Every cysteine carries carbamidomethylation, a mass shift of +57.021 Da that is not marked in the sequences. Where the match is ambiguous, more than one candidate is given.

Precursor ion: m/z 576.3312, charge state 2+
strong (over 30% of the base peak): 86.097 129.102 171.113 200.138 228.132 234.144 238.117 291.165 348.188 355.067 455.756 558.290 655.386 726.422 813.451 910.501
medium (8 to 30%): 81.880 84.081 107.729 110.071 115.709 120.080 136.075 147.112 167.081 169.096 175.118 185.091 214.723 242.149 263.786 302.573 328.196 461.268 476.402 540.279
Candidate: LGAPSAPAQAIR 99%
Modified residues: none
Chemical formula: C50H86N16O15
Mass error: +1.7 ppm
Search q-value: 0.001
Species: Aspergillus brasiliensis
Precursor neutral mass: 1150.648 Da
Stretches of unproven order: L1-G2, P7-I11
Peak assignments:
86.097  immonium L/I
167.081  internal PS-H2O
169.096  internal AP
171.113  b2
175.118  y1
185.091  internal PS
242.149  b3
328.196  y6++
455.756  y9++
655.386  y6
726.422  y7
813.451  y8
910.501  y9

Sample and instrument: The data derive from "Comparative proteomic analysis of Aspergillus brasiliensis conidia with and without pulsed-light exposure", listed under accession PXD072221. Sample origin: Aspergillus brasiliensis CBS 101740. Recorded for this sample: strain: CBS 101740; material: conidia; treatment: pulsed light; dose: 1.24 J/cm2. Digestion: trypsin. The measurements were made on Q Exactive HF.